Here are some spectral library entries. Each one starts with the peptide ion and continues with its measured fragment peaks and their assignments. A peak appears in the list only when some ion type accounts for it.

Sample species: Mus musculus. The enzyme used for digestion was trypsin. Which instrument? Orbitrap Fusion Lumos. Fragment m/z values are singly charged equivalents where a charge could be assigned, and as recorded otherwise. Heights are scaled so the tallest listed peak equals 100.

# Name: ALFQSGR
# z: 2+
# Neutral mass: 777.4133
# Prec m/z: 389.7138
peak_mz,Relative intensity,label
86.097,24,imm L/I
101.071,1,imm Q
112.087,3,imm R-NH3
120.081,59,imm F
157.134,73,a2
158.093,14,y1-NH3
175.119,22,y1
185.129,14,b2
198.088,3,QS-H2O internal
215.115,8,y2-NH3
216.098,2,QS internal
232.141,7,y2
248.140,3,FQ-CO internal
276.135,16,FQ internal
289.139,1,y5-NH3++
301.165,1,y3-H2O
302.145,20,y3-NH3
319.173,44,y3
363.168,3,FQS internal
429.222,9,y4-H2O
430.206,25,y4-NH3
447.232,48,y4
576.289,3,y5-H2O
577.275,5,y5-NH3
594.300,100,y5
707.384,4,y6
Estimated probability: 99%